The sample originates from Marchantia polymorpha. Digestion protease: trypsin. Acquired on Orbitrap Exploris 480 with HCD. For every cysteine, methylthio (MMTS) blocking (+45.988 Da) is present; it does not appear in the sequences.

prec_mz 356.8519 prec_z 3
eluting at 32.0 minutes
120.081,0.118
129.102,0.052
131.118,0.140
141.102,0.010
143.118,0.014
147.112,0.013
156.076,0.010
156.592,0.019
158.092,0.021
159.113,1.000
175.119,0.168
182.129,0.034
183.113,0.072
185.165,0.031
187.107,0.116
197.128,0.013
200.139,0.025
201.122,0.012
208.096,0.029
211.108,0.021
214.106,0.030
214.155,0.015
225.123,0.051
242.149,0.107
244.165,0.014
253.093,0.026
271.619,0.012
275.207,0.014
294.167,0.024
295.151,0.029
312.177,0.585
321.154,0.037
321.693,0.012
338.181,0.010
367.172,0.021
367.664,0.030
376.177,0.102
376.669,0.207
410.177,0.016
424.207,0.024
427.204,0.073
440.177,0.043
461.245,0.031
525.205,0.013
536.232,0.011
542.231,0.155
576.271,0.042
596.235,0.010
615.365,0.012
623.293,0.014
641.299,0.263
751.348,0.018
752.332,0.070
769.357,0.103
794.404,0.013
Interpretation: SVIQVDDHR
Est. probability: 99%
Close rivals: none found
Modifications: none
Elemental formula: C44H73N15O16
Calculated monoisotopic mass: 1067.5360 Da
Intensity explained: 78%
Backbone bonds with an ion: 7 of 8
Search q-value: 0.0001
Neutral mass: 1067.534 Da
Order taken from the database: S1-V2
Assignments: 156.592 is y2++; 158.092 is y1-NH3+; 159.113 is a2+; 175.119 is y1+; 187.107 is b2+; 214.106 is y3++; 214.155 is int(IQ-CO); 242.149 is int(IQ); 253.093 is int(DH); 271.619 is y4++; 294.167 is y2-H2O+; 295.151 is y2-NH3+; 312.177 is y2+; 321.154 is y5++; 376.177 is y6-H2O++; 376.669 is y6-NH3++; 410.177 is y3-NH3+; 427.204 is y3+; 525.205 is y4-NH3+; 542.231 is y4+; 623.293 is y5-H2O+; 641.299 is y5+; 751.348 is y6-H2O+; 752.332 is y6-NH3+; 769.357 is y6+